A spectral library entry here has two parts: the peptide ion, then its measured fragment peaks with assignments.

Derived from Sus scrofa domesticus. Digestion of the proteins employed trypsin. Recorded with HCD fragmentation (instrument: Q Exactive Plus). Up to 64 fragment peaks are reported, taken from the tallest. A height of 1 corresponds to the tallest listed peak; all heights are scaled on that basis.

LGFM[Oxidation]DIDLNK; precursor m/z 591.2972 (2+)
(101.071 0.04);
(120.081 1.00) imm F;
(129.102 0.43) y1-H2O;
(130.086 0.08) y1-NH3;
(136.076 0.04);
(143.118 0.09) a2;
(147.108 0.03);
(147.113 0.17) y1;
(171.113 0.15) b2;
(177.102 0.19) int. GF-CO;
(178.053 0.03);
(201.123 0.07) int. DI-CO;
(205.097 0.09) int. GF;
(214.086 0.22);
(223.107 0.06);
(226.118 0.15);
(229.119 0.06) int. DI;
(231.112 0.06);
(243.145 0.03) y2-H2O;
(244.129 0.07) y2-NH3;
(261.155 0.25) y2;
(263.069 0.08) int. M[Oxidation]D;
(295.110 0.06) int. FM[Oxidation];
(318.180 0.13) b3;
(344.145 0.07) int. DID;
(352.133 0.05) int. GFM[Oxidation];
(374.240 0.16) y3;
(386.944 0.03);
(400.709 0.04) y7-CH4SO++;
(403.163 0.03);
(410.138 0.05) int. FM[Oxidation]D;
(429.615 0.03);
(432.709 0.06) y7++;
(465.215 0.05) b4;
(467.161 0.04) int. GFM[Oxidation]D;
(474.245 0.08) y8-CH4SO++;
(489.266 0.25) y4;
(491.179 0.08) int. M[Oxidation]DID;
(502.755 0.04) y9-CH4SO++;
(506.244 0.17) y8++;
(516.243 0.03) b5-CH4SO;
(534.237 0.03);
(534.756 0.03) y9++;
(552.246 0.04) a5;
(559.797 0.03);
(562.233 0.03) b5-H2O;
(575.329 0.07);
(580.242 0.11) b5;
(602.349 0.22) y5;
(604.261 0.03);
(611.120 0.03);
(654.202 0.03);
(693.325 0.04) b6;
(717.320 0.04);
(717.377 0.46) y6;
(744.357 0.03) b7-CH4SO;
(800.412 0.21) y7-CH4SO;
(808.352 0.05) b7;
(864.411 0.40) y7;
(947.480 0.08) y8-CH4SO;
(1004.501 0.20) y9-CH4SO;
(1011.472 0.08) y8;
(1068.500 0.34) y9;
(1116.000 0.03)
Confidence: 99%

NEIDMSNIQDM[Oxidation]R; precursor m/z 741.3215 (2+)
(101.071 0.06) imm Q;
(102.055 0.08) imm E;
(104.053 0.10) imm M;
(120.081 0.06);
(149.045 0.09);
(166.086 0.05);
(167.055 0.14);
(175.118 0.16) y1;
(178.053 0.06);
(181.061 0.05);
(185.056 0.07);
(199.071 0.08);
(216.097 0.47) a2;
(225.042 0.11);
(226.082 0.21) b2-H2O;
(230.114 0.06);
(239.095 0.06);
(244.092 1.00) b2;
(251.121 0.11);
(253.118 0.07);
(257.124 0.06);
(258.155 0.13) y2-CH4SO;
(281.051 0.08);
(299.061 0.59);
(312.155 0.05);
(322.154 0.26) y2;
(331.124 0.09);
(340.150 0.11) b3-NH3;
(341.017 0.07);
(344.976 0.11);
(355.070 0.07);
(357.176 0.36) b3;
(359.028 0.28);
(415.036 0.13);
(437.180 0.07) y3;
(472.202 0.16) b4;
(488.283 0.05);
(501.241 0.11) y4-CH4SO;
(565.239 0.18) y4;
(678.322 0.10) y5;
(691.863 0.69);
(700.860 0.05);
(713.392 0.10);
(714.396 0.29);
(728.368 0.12) y6-CH4SO;
(792.360 0.16) y6;
(815.400 0.25) y7-CH4SO;
(843.454 0.07);
(860.392 0.05);
(875.392 0.07);
(879.395 0.29) y7;
(946.440 0.21) y8-CH4SO;
(971.508 0.09);
(990.403 0.05);
(1010.439 0.18) y8;
(1043.449 0.05);
(1060.464 0.05);
(1061.365 0.05);
(1061.466 0.55) y9-CH4SO;
(1103.495 0.05);
(1108.448 0.05);
(1125.466 0.55) y9;
(1174.544 0.16) y10-CH4SO;
(1238.551 0.24) y10
Confidence: 99%